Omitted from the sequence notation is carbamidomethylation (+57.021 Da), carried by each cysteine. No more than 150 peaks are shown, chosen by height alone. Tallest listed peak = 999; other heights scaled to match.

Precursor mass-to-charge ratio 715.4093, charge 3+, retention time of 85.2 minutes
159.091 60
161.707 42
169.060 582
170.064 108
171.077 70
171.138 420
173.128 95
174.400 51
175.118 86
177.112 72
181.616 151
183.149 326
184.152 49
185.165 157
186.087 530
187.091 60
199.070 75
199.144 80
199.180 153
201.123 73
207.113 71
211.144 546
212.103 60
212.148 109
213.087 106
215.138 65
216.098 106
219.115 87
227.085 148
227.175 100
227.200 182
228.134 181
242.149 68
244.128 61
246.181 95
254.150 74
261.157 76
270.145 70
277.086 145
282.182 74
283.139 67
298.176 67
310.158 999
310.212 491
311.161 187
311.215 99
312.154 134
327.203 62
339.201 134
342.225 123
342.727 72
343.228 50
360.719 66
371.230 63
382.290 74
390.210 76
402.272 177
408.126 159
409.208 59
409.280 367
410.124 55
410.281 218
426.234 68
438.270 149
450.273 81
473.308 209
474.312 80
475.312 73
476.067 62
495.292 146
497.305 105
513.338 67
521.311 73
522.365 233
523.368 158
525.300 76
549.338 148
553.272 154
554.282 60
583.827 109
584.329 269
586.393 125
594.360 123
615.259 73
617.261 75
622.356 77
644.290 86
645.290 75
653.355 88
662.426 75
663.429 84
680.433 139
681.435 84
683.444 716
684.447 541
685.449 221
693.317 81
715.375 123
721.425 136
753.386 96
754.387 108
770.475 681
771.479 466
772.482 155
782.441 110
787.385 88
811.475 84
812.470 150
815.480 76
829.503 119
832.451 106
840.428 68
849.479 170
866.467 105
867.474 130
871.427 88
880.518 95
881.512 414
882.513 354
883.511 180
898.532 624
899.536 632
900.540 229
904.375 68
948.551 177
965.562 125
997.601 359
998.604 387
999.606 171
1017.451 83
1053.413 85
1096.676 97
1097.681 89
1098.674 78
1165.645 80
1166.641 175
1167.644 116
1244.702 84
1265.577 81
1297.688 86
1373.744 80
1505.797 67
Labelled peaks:
y(2) 261.16
y(4) 521.31
y(5) 622.36
y(6) 721.43
y(7) 849.48
y(8) 948.55
b(2) 227.18
b(7) 782.44
y(2)-17 244.13
y(7)-17 832.45
a(2) 199.18
Best match: LLVNINDPFAVVQVTFLNK (fairly confident)
Mods: none; Chemical formula: C101H162N24O27; Mass error: +0.9 ppm; Cleavages seen: 8 of 18; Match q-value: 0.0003; Precursor neutral mass: 2143.206 Da

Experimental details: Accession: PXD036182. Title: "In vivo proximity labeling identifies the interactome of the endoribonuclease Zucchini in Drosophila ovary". Sample from Drosophila melanogaster. TurboID proximity labeling in Drosophila ovaries was used to map the proximal proteome of the piRNA biogenesis endoribonuclease Zucchini (Zuc). Biotinylated peptides from ovaries expressing Zuc-TurboID were compared with a control TurboID construct, here a nuclear export signal (NES) TurboID. Experimental condition: material: ovary; extract: streptavidin-enriched biotinylated peptides. Digest: trypsin. MS instrument: Orbitrap Eclipse | fragmentation: HCD.